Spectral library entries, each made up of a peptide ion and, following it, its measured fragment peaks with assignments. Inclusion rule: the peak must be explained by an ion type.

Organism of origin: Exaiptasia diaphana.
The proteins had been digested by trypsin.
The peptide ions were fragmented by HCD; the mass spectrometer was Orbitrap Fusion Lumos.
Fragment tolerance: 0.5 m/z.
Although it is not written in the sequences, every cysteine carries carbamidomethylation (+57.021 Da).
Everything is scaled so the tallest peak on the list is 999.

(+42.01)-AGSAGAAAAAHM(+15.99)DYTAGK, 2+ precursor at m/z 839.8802
129.0|228 y1-H2O,
147.1|157 y1,
204.1|293 y2,
230.1|120 a3,
240.1|403 b3-H2O,
258.1|307 b3,
275.2|239 y3,
311.1|440 b4-H2O,
329.1|308 b4,
376.2|168 y4,
386.1|999 b5,
387.2|152 b5 isotope,
457.2|486 b6,
458.1|162 b6 isotope,
528.2|316 b7,
539.3|195 y5,
576.3|117 y11²⁺,
599.2|256 b8,
611.9|176 y12²⁺,
647.2|131 y13²⁺,
654.2|121 y6,
675.9|268 y14²⁺,
711.4|159 y15²⁺,
783.3|177 y17²⁺ or y7-H2O,
801.3|161 y7,
831.0|227 precursor-H2O²⁺,
938.3|279 y8,
939.3|126 y8 isotope,
1009.3|293 y9,
1010.3|173 y9 isotope,
1080.3|288 y10,
1081.4|178 y10 isotope,
1151.4|296 y11,
1152.4|225 y11 isotope,
1222.4|268 y12,
1223.4|132 y12 isotope,
1350.5|119 y14
Est. probability: 0.99

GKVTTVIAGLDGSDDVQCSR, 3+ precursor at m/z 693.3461
157.1|308 y1-H2O,
175.1|402 y1,
186.1|278 b2,
244.2|232 b5²⁺ or y2-H2O,
386.2|213 b4,
422.1|736 y3,
470.2|193 b5-NH3,
487.2|209 b5,
533.1|241 y4-NH3,
550.3|999 y4,
551.2|431 y4 isotope,
560.6|261 y10-H2O²⁺,
586.4|384 b6,
649.2|398 y5,
699.4|390 b7,
764.3|877 y6,
765.1|227 y6 isotope,
770.3|237 b8,
827.3|431 b9,
828.3|297 b9 isotope,
879.3|804 y7,
880.3|352 y7 isotope,
940.4|311 b10,
966.3|482 y8,
967.3|225 y8 isotope,
1023.4|898 y9,
1024.3|389 y9 isotope,
1138.3|647 y10,
1139.4|351 y10 isotope
Est. probability: 0.99

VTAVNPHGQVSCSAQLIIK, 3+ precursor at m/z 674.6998
129.1|684 y1-H2O,
147.1|272 y1,
173.1|814 a2,
201.1|587 b2,
242.1|204 y2-H2O,
254.1|281 b3-H2O,
260.1|245 y2,
669.4|196 b13²⁺,
720.7|499 y13²⁺,
769.5|681 y14²⁺,
772.4|196 y7,
826.5|257 y15²⁺,
911.6|999 y17²⁺,
962.1|598 y18²⁺,
1019.5|270 y9
Est. probability: 0.99

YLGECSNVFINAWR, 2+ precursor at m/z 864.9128
120.1|232 immonium F,
159.0|172 immonium W,
175.1|281 y1,
249.1|856 a2,
277.1|371 b2,
334.1|249 b3,
344.1|116 y2-NH3,
361.1|199 y2,
432.1|184 y3,
546.3|461 y4,
547.2|157 y4 isotope,
659.2|391 y5,
660.3|157 y5 isotope,
806.3|999 y6,
807.3|543 y6 isotope,
905.4|403 y7,
906.4|215 y7 isotope,
1019.4|391 y8,
1020.3|195 y8 isotope,
1106.4|621 y9,
1107.4|334 y9 isotope,
1266.4|334 y10,
1267.4|260 y10 isotope,
1452.5|326 y12,
1453.5|190 y12 isotope
Est. probability: 0.99

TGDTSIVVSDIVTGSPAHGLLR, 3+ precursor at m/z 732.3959
159.0|189 b2,
201.1|164 y3²⁺,
274.0|371 b3,
375.1|190 b4,
401.1|221 y3,
444.1|221 b5-H2O,
458.3|190 y4,
554.2|148 y11²⁺,
557.2|198 b6-H2O,
611.0|175 y12²⁺,
668.5|187 y13²⁺,
674.3|219 b7,
712.0|612 y14²⁺,
761.5|460 y15²⁺,
763.3|623 y7,
764.3|186 y7 isotope,
811.1|712 y16²⁺,
850.3|234 y8,
867.6|204 y17²⁺,
907.4|756 y9,
908.4|374 y9 isotope,
911.4|229 y18²⁺,
1008.4|999 y10,
1009.4|517 y10 isotope,
1019.3|157 y20²⁺,
1107.5|606 y11,
1108.4|363 y11 isotope
Est. probability: 0.99

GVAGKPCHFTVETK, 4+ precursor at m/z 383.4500
120.0|306 immonium F,
129.1|999 a2 or y1-H2O,
143.1|583 b4²⁺,
147.0|221 y1,
157.0|81 b2,
230.1|74 y2-H2O,
248.1|129 y2,
319.1|359 b9³⁺,
377.1|53 y3,
476.2|53 y4,
559.6|94 y9²⁺,
577.2|118 y5,
578.2|51 y5 isotope,
652.2|178 y11²⁺ or b7-H2O,
724.3|73 y6,
861.4|61 y7
Est. probability: 0.99